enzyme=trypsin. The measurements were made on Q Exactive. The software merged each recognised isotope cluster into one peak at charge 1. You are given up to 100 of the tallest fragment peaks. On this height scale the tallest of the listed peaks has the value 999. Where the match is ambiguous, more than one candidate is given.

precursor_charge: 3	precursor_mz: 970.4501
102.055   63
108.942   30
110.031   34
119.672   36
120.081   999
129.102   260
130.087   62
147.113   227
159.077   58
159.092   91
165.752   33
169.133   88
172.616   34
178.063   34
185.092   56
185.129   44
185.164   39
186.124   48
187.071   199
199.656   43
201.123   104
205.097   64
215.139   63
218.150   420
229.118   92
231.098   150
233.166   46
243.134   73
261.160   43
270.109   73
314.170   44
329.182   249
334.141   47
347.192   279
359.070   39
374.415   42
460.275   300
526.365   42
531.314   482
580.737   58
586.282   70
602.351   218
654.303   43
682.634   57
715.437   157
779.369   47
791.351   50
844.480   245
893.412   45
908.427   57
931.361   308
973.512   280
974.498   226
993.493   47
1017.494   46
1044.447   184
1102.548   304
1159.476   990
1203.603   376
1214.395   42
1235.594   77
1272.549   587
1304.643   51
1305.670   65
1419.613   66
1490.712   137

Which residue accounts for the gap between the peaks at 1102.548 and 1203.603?
The match is threonine (T): gap 101.055, residue mass 101.048.

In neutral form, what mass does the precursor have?
2908.328 Da, the result of (m/z minus 1.00728) times 3.

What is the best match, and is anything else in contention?
KAAEADDDDIDLFGETTEEELAALEAK - 0.99

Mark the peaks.
imm F 120.08, b11 1159.48, b12 1272.55, y5 531.31, y2 218.15, y11 1203.60, b9 931.36, y10 1102.55, y4 460.28, y9 973.51, y3 347.19, y1-18 129.10, y3-18 329.18, y8 844.48, y1 147.11, y6 602.35, internal AD 187.07, b10 1044.45, y7 715.44, internal ET 231.10, y14 1490.71, y2-17 201.12, internal DI 229.12, internal EL 243.13, b6 586.28, b13 1419.61, internal FG 205.10, internal EL-28 215.14, imm E 102.06, y1-17 130.09, internal AD-28 159.08, y12 1304.64, internal FGE 334.14, internal LF-28 233.17, internal LA 185.13, internal ELA 314.17, internal LF 261.16

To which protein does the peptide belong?
Translation elongation factor 1-beta, putative (Tb04.26G5.430, Q585J1), residues 132 to 158 (shared; other genes: 1).

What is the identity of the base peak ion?
m/z 120.081 corresponds to imm F, i.e. the immonium ion of phenylalanine.

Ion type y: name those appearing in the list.
y1, y2, y3, y4, y5, y6, y7, y8, y9, y10, y11, y12 and y14.

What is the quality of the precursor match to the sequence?
The error is -2.2 ppm, given a calculated m/z of 970.4523.